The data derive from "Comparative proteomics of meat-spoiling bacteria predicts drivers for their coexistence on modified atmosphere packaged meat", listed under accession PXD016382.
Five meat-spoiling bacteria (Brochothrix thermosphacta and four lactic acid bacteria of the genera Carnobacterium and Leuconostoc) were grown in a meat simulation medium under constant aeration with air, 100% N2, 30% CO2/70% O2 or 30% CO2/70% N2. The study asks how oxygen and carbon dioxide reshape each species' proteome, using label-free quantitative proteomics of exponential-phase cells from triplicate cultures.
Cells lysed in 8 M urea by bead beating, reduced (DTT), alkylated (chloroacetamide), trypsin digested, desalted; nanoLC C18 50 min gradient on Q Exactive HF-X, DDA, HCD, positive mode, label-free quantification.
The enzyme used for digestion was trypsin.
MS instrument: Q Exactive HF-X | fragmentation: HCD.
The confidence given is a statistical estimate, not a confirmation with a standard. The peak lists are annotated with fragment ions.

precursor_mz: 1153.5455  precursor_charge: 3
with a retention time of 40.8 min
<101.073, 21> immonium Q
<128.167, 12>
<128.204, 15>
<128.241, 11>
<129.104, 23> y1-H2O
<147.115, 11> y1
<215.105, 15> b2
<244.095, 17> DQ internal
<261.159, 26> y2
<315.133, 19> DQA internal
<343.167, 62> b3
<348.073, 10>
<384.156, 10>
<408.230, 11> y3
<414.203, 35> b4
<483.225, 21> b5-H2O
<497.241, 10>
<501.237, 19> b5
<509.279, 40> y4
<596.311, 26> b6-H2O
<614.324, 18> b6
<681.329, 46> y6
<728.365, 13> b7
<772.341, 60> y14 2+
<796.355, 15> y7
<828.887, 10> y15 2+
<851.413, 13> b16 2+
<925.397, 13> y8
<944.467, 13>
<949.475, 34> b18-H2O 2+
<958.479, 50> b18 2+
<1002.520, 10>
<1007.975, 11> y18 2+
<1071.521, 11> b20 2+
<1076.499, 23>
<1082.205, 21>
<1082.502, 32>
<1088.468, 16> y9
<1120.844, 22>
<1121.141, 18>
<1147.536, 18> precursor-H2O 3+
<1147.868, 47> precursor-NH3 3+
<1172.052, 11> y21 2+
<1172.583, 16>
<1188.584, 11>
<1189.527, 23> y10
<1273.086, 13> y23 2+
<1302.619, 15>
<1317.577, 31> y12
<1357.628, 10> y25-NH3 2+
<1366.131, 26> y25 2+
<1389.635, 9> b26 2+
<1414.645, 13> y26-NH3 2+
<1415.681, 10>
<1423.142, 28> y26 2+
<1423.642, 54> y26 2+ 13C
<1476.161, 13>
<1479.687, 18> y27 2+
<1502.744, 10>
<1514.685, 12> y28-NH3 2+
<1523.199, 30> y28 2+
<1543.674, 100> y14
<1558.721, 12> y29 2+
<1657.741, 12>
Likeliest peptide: VDQASLNGESDEAKKETLPEGATYEDGDTFNK
Match confidence: 99%
Precursor mass error: +14.5 ppm
Protein match: P-type Ca(2+) transporter (RAK27_13130, A0AAW9K151)
Position in protein: 150-181
Species: Carnobacterium maltaromaticum
Neutral mass: 3457.615 Da
Stretches of unproven order: V1-D2, G8-E9, S10-D11, E12-K14, K15-E16, P19-E20, G21-A22, G27-D28